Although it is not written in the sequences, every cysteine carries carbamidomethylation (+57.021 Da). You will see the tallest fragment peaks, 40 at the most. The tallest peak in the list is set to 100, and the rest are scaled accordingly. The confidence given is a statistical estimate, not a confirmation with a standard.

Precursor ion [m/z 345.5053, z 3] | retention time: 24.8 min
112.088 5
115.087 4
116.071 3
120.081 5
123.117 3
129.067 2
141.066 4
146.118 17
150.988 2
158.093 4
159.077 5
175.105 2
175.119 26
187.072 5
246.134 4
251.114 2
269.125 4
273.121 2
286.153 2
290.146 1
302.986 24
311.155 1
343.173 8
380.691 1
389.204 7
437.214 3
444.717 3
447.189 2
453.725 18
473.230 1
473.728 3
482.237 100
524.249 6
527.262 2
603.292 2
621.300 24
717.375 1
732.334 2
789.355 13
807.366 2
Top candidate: AGERPSFDR [99%]
Modifications: none | Intensity explained: 73% | Bonds covered: 8 of 8 | Protein's organism: Homo sapiens | Precursor neutral mass: 1033.494 Da | Residues the ladder does not order: none
What each peak is:
112.088 5 Imm-R-NH3
115.087 4 unassigned
116.071 3 unassigned
120.081 5 Imm-F
123.117 3 unassigned
129.067 2 b_2
141.066 4 unassigned
146.118 17 unassigned
150.988 2 unassigned
158.093 4 y_1-NH3
159.077 5 GE-CO internal
175.105 2 unassigned
175.119 26 y_1
187.072 5 GE internal
246.134 4 unassigned
251.114 2 unassigned
269.125 4 unassigned
273.121 2 y_2-NH3
286.153 2 ER internal
290.146 1 y_2
302.986 24 unassigned
311.155 1 y_5²⁺
343.173 8 GER internal
380.691 1 y_6-NH3²⁺
389.204 7 y_6²⁺
437.214 3 y_3
444.717 3 y_7-H2O²⁺
447.189 2 PSFD internal
453.725 18 y_7²⁺
473.230 1 y_8-H2O²⁺
473.728 3 y_8-NH3²⁺
482.237 100 y_8²⁺
524.249 6 y_4
527.262 2 unassigned
603.292 2 y_5-H2O
621.300 24 y_5
717.375 1 unassigned
732.334 2 unassigned
789.355 13 unassigned
807.366 2 unassigned

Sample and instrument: Taxon: Homo sapiens. Fragmentation technique: HCD.